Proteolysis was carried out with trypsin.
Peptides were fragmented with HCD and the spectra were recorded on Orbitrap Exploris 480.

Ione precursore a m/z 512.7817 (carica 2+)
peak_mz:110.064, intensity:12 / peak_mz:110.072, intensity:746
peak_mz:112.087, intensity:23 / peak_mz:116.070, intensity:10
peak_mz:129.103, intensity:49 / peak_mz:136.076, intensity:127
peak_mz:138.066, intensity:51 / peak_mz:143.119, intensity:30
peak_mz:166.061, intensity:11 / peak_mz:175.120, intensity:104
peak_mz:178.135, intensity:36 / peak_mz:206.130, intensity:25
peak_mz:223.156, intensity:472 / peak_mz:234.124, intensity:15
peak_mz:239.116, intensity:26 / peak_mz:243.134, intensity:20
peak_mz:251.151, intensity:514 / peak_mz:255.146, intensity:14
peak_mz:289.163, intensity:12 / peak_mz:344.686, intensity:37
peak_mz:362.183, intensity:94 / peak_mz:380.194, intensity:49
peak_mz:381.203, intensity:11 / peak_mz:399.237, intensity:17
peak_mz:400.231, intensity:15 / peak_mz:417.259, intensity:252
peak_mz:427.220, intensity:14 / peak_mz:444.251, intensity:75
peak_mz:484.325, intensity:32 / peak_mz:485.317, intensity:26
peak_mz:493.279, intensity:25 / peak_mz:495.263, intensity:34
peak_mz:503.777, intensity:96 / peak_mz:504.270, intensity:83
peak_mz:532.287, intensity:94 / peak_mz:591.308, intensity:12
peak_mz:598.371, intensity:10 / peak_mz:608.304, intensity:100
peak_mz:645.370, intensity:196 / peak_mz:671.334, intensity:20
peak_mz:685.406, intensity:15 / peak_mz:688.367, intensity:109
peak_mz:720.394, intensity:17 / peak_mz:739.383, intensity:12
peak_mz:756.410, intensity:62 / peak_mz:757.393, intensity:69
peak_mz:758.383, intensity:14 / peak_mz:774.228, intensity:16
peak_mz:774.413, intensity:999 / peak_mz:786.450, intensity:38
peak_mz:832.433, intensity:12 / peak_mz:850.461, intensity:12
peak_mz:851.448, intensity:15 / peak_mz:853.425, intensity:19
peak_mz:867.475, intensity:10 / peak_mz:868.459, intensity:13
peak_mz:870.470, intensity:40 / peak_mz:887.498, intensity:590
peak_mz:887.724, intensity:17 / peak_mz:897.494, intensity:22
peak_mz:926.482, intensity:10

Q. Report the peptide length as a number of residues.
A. The peptide has 8 residues.

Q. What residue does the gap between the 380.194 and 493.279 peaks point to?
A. The gap amounts to 113.085; the matching residue is leucine or isoleucine (L/I) at residue mass 113.084.

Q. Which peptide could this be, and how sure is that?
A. HLELDKNR [0.99]

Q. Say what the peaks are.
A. {"imm. H": 110.072, "imm. R-NH3": 112.087, "y1": 175.120, "a2": 223.156, "int. LE": 243.134, "b2": 251.151, "y2": 289.163, "b3-H2O": 362.183, "b3": 380.194, "y3-NH3": 400.231, "y3": 417.259, "y7(2+)": 444.251, "b4": 493.279, "parent-H2O(2+)": 503.777, "parent-NH3(2+)": 504.270, "y4": 532.287, "b5": 608.304, "y5": 645.370, "y6-H2O": 756.410, "y6-NH3": 757.393, "y6": 774.413, "b7-H2O": 832.433, "y7-NH3": 870.470, "y7": 887.498}

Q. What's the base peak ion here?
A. That's y6 at m/z 774.413, in other words the last 6 residues (ELDKNR), charge 1+.